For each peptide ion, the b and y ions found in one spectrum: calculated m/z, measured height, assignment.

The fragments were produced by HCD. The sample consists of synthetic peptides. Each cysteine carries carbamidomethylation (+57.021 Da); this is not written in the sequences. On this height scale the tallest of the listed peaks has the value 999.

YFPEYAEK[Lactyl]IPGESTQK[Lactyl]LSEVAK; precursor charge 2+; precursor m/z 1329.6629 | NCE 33
(147.1128 146) "y1"
(311.1390 78) "b2"
(533.2930 93) "y5"
(646.3770 92) "y6"
(771.3348 88) "b6"
(1100.4935 93) "b8"
(1445.7482 999) "y13"

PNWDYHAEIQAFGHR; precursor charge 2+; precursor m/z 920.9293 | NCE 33
(175.1190 999) "y1"
(212.1030 653) "b2"
(312.1779 68) "y2"
(369.1993 217) "y3"
(513.2092 471) "b4"
(583.2967 118) "y10++"
(587.3049 165) "y5"
(676.2725 96) "b5"
(715.3634 228) "y6"
(813.3315 166) "b6"
(815.3815 91) "y13++"
(828.4475 398) "y7"
(872.4030 87) "y14++"
(957.4901 619) "y8"
(1013.4112 143) "b8"
(1028.5272 914) "y9"
(1165.5861 858) "y10"
(1328.6494 463) "y11"
(1443.6764 294) "y12"

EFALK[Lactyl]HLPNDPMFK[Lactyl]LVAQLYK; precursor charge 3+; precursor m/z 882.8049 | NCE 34
(147.1128 312) "y1"
(277.1183 191) "b2"
(310.1761 480) "y2"
(348.1554 152) "b3"
(423.2602 290) "y3"
(461.2395 49) "b4"
(517.8159 44) "y8++"
(551.3188 234) "y4"
(591.3501 60) "y9++"
(619.3142 90) "b10++"
(622.3559 802) "y5"
(661.3555 112) "b5"
(667.8406 104) "b11++"
(705.3967 97) "y11++"
(721.4243 850) "y6"
(733.3608 45) "b12++"
(798.4145 498) "b6"
(834.5084 999) "y7"
(906.9531 55) "b14++"
(911.4985 752) "b7"
(963.4951 43) "b15++"
(1034.6245 572) "y8"
(1122.5942 56) "b9"
(1181.6929 587) "y9"
(1237.6212 424) "b10"
(1312.7334 117) "y10"
(1334.6740 29) "b11"
(1409.7861 189) "y11"
(1465.7144 123) "b12"
(1612.7828 173) "b13"
(1735.9088 72) "y14"

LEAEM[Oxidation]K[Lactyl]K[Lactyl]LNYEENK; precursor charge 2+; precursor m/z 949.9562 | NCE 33
(147.1128 169) "y1"
(243.1339 778) "b2"
(261.1557 392) "y2"
(314.1711 282) "b3"
(390.1983 412) "y3"
(519.2409 462) "y4"
(682.3043 351) "y5"
(790.3651 112) "b6"
(796.3472 803) "y6"
(909.4312 999) "y7"
(990.4812 144) "b7"
(1109.5474 638) "y8"
(1309.6635 491) "y9"

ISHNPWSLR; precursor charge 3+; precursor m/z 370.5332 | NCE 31
(175.1190 392) "y1"
(188.1212 9) "y3++"
(201.1234 93) "b2"
(226.6162 15) "b4++"
(275.1426 42) "b5++"
(288.2030 322) "y2"
(329.6872 138) "y5++"
(338.1823 84) "b3"
(368.1823 58) "b6++"
(375.2350 999) "y3"
(452.2252 265) "b4"
(455.2381 61) "y7++"
(498.7541 365) "y8++"
(549.2780 62) "b5"
(561.3143 215) "y4"
(658.3671 431) "y5"
(772.4100 328) "y6"

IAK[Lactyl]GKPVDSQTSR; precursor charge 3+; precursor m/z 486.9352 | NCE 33
(175.1190 152) "y1"
(185.1284 110) "b2"
(262.1510 28) "y2"
(363.1987 94) "y3"
(385.2445 67) "b3"
(442.2660 10) "b4"
(445.2223 171) "y8++"
(491.2572 107) "y4"
(509.2698 48) "y9++"
(537.7805 68) "y10++"
(570.3610 10) "b5"
(578.2892 255) "y5"
(637.8386 317) "y11++"
(673.3572 317) "y12++"
(693.3162 241) "y6"
(792.3846 76) "y7"
(889.4374 999) "y8"
(1017.5323 25) "y9"
(1074.5538 165) "y10"

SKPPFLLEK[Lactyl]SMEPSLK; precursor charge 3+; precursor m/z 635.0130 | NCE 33
(147.1128 314) "y1"
(157.0972 46) "b3++"
(216.1343 319) "b2"
(260.1969 214) "y2"
(347.2289 97) "y3"
(392.2418 19) "b7++"
(444.2816 999) "y4"
(496.2601 78) "y8++"
(557.3082 104) "b5"
(573.3243 174) "y5"
(670.3923 301) "b6"
(704.3647 293) "y6"
(783.4763 114) "b7"
(791.3968 820) "y7"
(795.9260 28) "y13++"
(844.4524 366) "y14++"
(912.5189 113) "b8"
(991.5129 320) "y8"
(1112.6350 30) "b9"
(1120.5554 232) "y9"
(1199.6670 40) "b10"
(1233.6395 69) "y10"
(1346.7236 30) "y11"
(1590.8447 20) "y13"